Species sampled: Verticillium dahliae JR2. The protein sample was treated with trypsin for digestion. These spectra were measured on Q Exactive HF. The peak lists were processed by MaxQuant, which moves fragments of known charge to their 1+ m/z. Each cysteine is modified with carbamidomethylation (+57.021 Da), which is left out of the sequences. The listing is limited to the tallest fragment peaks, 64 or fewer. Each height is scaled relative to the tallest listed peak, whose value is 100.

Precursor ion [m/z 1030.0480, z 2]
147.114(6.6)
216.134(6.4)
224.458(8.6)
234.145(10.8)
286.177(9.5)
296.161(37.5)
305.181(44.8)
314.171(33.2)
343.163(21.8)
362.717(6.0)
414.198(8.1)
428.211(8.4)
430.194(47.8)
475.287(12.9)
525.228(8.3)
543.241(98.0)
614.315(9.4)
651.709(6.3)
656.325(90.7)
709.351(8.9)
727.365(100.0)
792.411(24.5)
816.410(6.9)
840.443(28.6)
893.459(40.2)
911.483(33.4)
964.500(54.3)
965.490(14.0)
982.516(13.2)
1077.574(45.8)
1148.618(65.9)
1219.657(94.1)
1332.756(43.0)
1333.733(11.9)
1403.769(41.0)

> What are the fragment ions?
y1: 147.114
y2: 234.145
y3: 305.181
y5: 475.287
y8: 792.411
y9: 893.459
y10: 964.500
y11: 1077.574
y12: 1148.618
y13: 1219.657
y14: 1332.756
y15: 1403.769
b3: 314.171
b4: 428.211
b5: 543.241
b6: 656.325
b7: 727.365
b8: 840.443
b9: 911.483
b10: 982.516
y2-18: 216.134
b3-18: 296.161
b5-18: 525.228
b7-18: 709.351
b10-17: 965.490
a3: 286.177
internal-IND: 343.163
internal-NDLA: 414.198
internal-SIND: 430.194

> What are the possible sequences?
1. (+42.01)-ASINDLAIAAIATSTEAVASK - 0.99

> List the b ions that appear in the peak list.
b3, b4, b5, b6, b7, b8, b9 and b10.